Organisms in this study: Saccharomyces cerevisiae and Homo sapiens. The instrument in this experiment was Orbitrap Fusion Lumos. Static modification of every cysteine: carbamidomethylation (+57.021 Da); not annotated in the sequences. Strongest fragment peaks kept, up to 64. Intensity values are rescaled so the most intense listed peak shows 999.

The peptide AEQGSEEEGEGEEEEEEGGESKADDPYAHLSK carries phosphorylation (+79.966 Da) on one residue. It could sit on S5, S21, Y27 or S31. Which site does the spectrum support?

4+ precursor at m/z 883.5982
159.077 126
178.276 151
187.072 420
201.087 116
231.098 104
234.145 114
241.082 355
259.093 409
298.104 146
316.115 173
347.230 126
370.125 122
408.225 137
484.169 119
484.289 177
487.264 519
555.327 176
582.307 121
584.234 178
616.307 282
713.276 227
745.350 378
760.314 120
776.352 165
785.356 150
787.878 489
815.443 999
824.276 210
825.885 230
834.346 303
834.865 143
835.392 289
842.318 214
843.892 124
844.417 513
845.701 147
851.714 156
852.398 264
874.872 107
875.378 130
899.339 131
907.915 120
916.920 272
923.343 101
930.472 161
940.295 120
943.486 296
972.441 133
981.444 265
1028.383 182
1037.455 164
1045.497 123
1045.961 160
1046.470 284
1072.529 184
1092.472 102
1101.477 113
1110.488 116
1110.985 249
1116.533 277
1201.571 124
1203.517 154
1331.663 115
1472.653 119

y15(2+) at 787.878, y17(2+) at 916.920 and y18(2+) at 981.444 can be matched with the modification on S5, but not with it on S21. ion(s): y15(2+) at 787.878, y7 at 815.443 and y10 at 1116.533 | fits: S5 | does not fit: Y27. The assignment to S5 agrees with y15(2+) at 787.878, y7 at 815.443 and y10 at 1116.533, while the assignment to S31 does not. The modification lies on S5, hence AEQGS[+79.9663]EEEGEGEEEEEEGGESKADDPYAHLSK.

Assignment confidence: 99%
Peak identities: 234.145 y2 | 347.230 y3 | 484.289 y4 | 555.327 y5 | 815.443 y7 | 408.225 y7(2+) | 930.472 y8 | 1045.497 y9 | 1116.533 y10 | 1331.663 y12 | 787.878 y15(2+) | 852.398 y16(2+) | 916.920 y17(2+) | 981.444 y18(2+) | 1045.961 y19(2+) | 1110.488 y20(2+) | 1203.517 y22(2+) | 845.701 y23(3+) | 201.087 b2 | 940.295 b8 | 843.892 y16-NH3(2+) | 907.915 y17-H2O(2+) | 972.441 y18-H2O(2+) | 1037.455 y19-NH3(2+) | 1101.477 y20-H2O(2+) | 584.234 b6-H3PO4 | 713.276 b7-H3PO4 | 842.318 b8-H3PO4 | 899.339 b9-H3PO4 | 1028.383 b10-H3PO4 | 159.077 int EG-CO | 187.072 int EG | 231.098 int EE-CO | 241.082 int EE-H2O | 259.093 int EE | 298.104 int EEG-H2O | 316.115 int EEG | 582.307 int PYAHL | 1046.470 y19(2+) M+1 | 1110.985 y20(2+) M+1